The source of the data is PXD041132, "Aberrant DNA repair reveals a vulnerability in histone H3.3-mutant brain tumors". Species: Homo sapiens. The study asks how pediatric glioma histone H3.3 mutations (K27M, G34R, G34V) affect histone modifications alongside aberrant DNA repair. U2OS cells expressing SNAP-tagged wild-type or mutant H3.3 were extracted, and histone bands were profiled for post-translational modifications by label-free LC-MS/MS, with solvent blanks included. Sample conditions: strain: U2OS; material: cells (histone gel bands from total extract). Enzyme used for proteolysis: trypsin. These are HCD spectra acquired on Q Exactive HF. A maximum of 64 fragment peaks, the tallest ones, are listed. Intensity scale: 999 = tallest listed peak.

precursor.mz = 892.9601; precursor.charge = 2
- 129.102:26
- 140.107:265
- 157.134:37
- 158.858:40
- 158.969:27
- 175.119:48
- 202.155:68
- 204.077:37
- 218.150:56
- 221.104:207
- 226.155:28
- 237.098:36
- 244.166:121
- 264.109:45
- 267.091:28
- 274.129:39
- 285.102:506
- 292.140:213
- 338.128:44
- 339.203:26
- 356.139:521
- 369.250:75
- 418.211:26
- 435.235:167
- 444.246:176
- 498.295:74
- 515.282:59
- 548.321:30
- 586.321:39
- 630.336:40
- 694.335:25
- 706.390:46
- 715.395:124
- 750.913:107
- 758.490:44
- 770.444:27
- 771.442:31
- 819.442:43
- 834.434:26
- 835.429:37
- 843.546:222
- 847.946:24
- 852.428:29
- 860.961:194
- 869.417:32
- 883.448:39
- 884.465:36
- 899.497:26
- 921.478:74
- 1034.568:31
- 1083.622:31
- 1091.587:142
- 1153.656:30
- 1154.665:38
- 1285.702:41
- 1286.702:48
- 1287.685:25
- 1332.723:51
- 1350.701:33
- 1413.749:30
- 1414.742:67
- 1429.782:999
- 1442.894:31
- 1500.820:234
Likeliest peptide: M(ox)HAPGK(prop)GLSQSALPYR
Estimated probability: 0.85
Calculated monoisotopic mass: 1783.9039 Da | Mass error: +1.0 ppm | Share of listed intensity explained: 64% | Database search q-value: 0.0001 | Source protein: Small ribosomal subunit protein uS15 (RPS13, P62277) | Species: Homo sapiens | Precursor neutral mass: 1783.906 Da | Order not shown by the fragments: G5-K6, S9-Q10, S11-A12, P14-Y15
Matched peaks:
mz,ion
175.119,y1 +R
435.235,y3 +PY
548.321,y4 +L
706.390,y6 +SA
921.478,y8 +SQ
1034.568,y9 +L
1091.587,y10 +G
1332.723,y12 +GK(prop)
1429.782,y13 +P
715.395,y13 2+
1500.820,y14 +A
750.913,y14 2+
819.442,y15 2+ +H
285.102,b2 +M(ox)H
356.139,b3 +A
694.335,b6 +PGK(prop)
418.211,y3-NH3
221.104,b2-CH4SO
267.091,b2-H2O
292.140,b3-CH4SO
338.128,b3-H2O
630.336,b6-CH4SO
860.961,prec-CH4SO 2+
339.203,int PGK(prop)